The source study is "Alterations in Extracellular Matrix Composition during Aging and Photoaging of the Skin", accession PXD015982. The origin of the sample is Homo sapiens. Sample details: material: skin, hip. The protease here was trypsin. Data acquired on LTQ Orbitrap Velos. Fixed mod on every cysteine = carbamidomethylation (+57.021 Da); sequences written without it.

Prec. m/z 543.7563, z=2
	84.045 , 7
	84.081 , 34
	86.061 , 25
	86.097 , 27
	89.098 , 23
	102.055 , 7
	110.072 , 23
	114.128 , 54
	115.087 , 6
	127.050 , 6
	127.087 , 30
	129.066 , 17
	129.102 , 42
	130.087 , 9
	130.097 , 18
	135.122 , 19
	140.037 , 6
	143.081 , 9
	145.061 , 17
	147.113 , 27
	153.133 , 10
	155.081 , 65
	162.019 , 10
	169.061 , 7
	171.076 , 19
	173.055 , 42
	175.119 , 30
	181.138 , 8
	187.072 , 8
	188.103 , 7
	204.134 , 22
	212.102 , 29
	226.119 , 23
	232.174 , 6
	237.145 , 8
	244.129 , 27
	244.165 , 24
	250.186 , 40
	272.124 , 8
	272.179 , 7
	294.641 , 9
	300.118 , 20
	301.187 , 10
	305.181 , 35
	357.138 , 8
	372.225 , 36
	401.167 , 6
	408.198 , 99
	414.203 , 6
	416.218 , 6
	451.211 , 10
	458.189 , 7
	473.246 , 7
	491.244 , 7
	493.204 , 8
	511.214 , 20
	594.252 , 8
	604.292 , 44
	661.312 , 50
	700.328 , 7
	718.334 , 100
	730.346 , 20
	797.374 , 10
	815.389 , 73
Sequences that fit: {"DGVPGGP[Oxidation]GETGK": "90%"}
PTMs: oxidation on P7 | Theoretical neutral mass: 1085.4989 Da | Explained intensity: 64% | Backbone bonds with an ion: 9 of 11 | Taxon: Homo sapiens | Order taken from the database: D1-G2, G8-E9
Identified fragments:
	84.045 , 7 immonium E-H2O
	84.081 , 34 immonium K-NH3
	86.061 , 25 ?
	86.097 , 27 ?
	89.098 , 23 ?
	102.055 , 7 immonium E
	110.072 , 23 ?
	114.128 , 54 ?
	115.087 , 6 ?
	127.050 , 6 ?
	127.087 , 30 PG-CO internal
	129.066 , 17 ?
	129.102 , 42 y1-H2O
	130.087 , 9 y1-NH3
	130.097 , 18 ?
	135.122 , 19 ?
	140.037 , 6 ?
	143.081 , 9 GP[Oxidation]-CO internal
	145.061 , 17 a2
	147.113 , 27 y1
	153.133 , 10 ?
	155.081 , 65 PG internal
	162.019 , 10 ?
	169.061 , 7 GE-H2O internal
	171.076 , 19 GP[Oxidation] internal
	173.055 , 42 b2
	175.119 , 30 ?
	181.138 , 8 ?
	187.072 , 8 GE internal
	188.103 , 7 ?
	204.134 , 22 y2
	212.102 , 29 PGG internal
	226.119 , 23 ?
	232.174 , 6 ?
	237.145 , 8 ?
	244.129 , 27 a3
	244.165 , 24 ?
	250.186 , 40 ?
	272.124 , 8 b3
	272.179 , 7 ?
	294.641 , 9 ?
	300.118 , 20 P[Oxidation]GE internal
	301.187 , 10 ?
	305.181 , 35 y3
	357.138 , 8 GP[Oxidation]GE internal
	372.225 , 36 ?
	401.167 , 6 P[Oxidation]GET internal
	408.198 , 99 y9 2+
	414.203 , 6 ?
	416.218 , 6 y4-H2O
	451.211 , 10 ?
	458.189 , 7 P[Oxidation]GETG internal
	473.246 , 7 ?
	491.244 , 7 y5
	493.204 , 8 ?
	511.214 , 20 PGGP[Oxidation]GE internal
	594.252 , 8 ?
	604.292 , 44 y6
	661.312 , 50 y7
	700.328 , 7 y8-H2O
	718.334 , 100 y8
	730.346 , 20 ?
	797.374 , 10 y9-H2O
	815.389 , 73 y9